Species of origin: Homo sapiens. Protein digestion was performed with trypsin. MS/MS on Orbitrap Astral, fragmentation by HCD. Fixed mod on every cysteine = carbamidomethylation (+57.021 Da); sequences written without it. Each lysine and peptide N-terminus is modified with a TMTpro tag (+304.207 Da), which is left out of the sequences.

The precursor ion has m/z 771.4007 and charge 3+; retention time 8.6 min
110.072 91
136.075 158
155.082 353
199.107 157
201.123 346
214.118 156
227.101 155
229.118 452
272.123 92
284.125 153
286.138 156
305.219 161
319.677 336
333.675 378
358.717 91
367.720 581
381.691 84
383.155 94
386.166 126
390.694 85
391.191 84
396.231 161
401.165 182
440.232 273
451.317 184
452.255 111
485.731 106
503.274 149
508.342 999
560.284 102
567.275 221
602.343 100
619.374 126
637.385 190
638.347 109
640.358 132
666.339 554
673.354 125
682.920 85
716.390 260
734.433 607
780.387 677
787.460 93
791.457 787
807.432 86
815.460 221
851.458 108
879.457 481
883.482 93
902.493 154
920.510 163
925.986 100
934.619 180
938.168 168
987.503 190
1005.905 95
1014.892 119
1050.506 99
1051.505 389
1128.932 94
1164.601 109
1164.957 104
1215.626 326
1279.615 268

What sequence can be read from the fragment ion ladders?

The precursor ion at m/z 771.4007 carries charge 3+, so its neutral mass is 2311.180 Da.

y-ion series, C-terminus onward, starting at 19.018 (water plus a proton):
y1 451.317: +432.299 = K(+304.21)
y2 508.342: +57.025 = G
y3 637.385: +129.043 = E
y4 734.433: +97.048 = P
y5 791.457: +57.024 = G
y6 920.510: +129.053 = E
Intact peptide (MH+) less the final y ion: 1391.68 = residues not identified by this step

The b ladder begins at 1.007 (a proton) and is read from the N-terminus:
b1 452.255: +451.248 = M(+15.99) with the terminal +304.21
b2 567.275: +115.020 = D
b3 666.339: +99.064 = V
b4 780.387: +114.048 = N
b5 879.457: +99.070 = V
b7 1051.505: +172.048 = a gap that may be D + G (this step gives no order)
b8 1164.601: +113.096 = L/I
b9 1279.615: +115.014 = D

Across the two ladders, b 1279.615 to the complement of y 920.510: 113.07 = L/I

Result: M(+15.99)DVNV<gap 172.048>LDLEGPEGK, incomplete where a mass is shown. Any L could be I.

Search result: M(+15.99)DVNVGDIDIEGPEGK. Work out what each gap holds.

172.048: GD, 172.048 by calculation
Its calculated mass is 2311.186 Da, and the precursor gives 2311.180.

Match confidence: 99%
Fragment assignments: 451.317 y1, 508.342 y2, 637.385 y3, 734.433 y4, 367.720 y4++, 791.457 y5, 396.231 y5++, 920.510 y6, 452.255 b1, 567.275 b2, 666.339 b3, 780.387 b4, 879.457 b5, 1051.505 b7, 1164.601 b8, 1279.615 b9, 619.374 y3-H2O, 358.717 y4-H2O++, 902.493 y6-H2O, 602.343 b3-CH4SO, 716.390 b4-CH4SO, 815.460 b5-CH4SO, 987.503 b7-CH4SO, 638.347 a3, 851.458 a5, 155.082 int GP, 199.107 int PE-CO, 201.123 int DI-CO, 214.118 int VN, 227.101 int PE, 229.118 int DI, 272.123 int VGD, 284.125 int EGP, 286.138 int GDI, 386.166 int NVGD, 401.165 int GDID